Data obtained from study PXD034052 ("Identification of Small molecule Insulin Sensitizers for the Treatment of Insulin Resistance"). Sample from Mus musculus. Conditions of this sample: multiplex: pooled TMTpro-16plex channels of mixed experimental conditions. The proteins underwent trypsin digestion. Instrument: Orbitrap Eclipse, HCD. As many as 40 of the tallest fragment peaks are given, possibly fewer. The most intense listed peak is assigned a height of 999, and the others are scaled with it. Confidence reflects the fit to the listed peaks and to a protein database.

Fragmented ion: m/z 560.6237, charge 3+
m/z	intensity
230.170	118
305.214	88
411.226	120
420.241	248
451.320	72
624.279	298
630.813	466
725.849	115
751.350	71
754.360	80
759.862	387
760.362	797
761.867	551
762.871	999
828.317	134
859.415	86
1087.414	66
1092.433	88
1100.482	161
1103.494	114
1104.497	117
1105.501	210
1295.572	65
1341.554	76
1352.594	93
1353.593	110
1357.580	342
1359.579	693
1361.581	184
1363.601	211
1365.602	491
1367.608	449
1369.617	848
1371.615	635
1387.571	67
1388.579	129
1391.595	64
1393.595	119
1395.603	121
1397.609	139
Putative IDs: not identified
Observed mass: 1678.849 Da